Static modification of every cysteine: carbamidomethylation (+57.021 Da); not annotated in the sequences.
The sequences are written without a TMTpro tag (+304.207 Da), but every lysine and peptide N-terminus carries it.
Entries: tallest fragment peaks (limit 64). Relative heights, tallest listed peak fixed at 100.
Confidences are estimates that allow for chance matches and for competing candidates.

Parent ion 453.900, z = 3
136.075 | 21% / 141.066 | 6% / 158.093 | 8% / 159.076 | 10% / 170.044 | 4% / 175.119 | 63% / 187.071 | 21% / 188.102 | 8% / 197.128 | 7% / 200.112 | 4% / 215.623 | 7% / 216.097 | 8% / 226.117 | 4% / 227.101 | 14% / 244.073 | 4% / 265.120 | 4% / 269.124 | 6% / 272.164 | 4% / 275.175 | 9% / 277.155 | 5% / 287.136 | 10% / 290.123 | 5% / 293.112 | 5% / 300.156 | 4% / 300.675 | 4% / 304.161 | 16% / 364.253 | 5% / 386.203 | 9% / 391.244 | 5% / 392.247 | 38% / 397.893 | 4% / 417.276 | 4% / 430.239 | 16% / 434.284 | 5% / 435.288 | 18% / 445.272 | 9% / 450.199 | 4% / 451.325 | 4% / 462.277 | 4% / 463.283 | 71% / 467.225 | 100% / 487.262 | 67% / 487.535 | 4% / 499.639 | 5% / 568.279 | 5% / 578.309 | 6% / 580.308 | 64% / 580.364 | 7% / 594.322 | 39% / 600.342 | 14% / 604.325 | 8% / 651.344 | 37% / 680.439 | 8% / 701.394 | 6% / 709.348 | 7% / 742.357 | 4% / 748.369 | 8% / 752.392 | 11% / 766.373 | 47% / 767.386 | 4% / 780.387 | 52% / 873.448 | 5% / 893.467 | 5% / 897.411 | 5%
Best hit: SAMGELYER
Certainty: confident
Modified residues: only the fixed ones | Backbone bonds with an ion: 8 of 8 | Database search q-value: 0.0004 | From protein: Neurofilament heavy polypeptide (NEFH, P12036) | Location: 140-148 | Species: Homo sapiens | Precursor neutral mass: 1358.678 Da
What each peak is:
| m/z | ion |
|---|---|
| 136.075 | Imm-Y |
| 158.093 | y1-NH3 |
| 159.076 | int. GE-CO |
| 175.119 | y1 |
| 187.071 | int. GE |
| 265.120 | int. YE-CO |
| 277.155 | int. LY |
| 287.136 | y2-NH3 |
| 293.112 | int. YE |
| 300.156 | int. GEL |
| 304.161 | y2 |
| 364.253 | a1 |
| 392.247 | b1 |
| 435.288 | a2 |
| 445.272 | b2-H2O |
| 450.199 | y3-NH3 |
| 463.283 | b2 |
| 467.225 | y3 |
| 580.308 | y4 |
| 594.322 | b3 |
| 651.344 | b4 |
| 709.348 | y5 |
| 752.392 | a5 |
| 766.373 | y6 |
| 780.387 | b5 |
| 893.467 | b6 |
| 897.411 | y7 |

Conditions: Source organism: Homo sapiens. The sample: run type: fraction series; material: spinal cord tissue; extract: high-pH reversed-phase peptide fraction; fraction: 55. The peptides result from digestion with trypsin. Spectra were recorded on Orbitrap Astral using HCD fragmentation.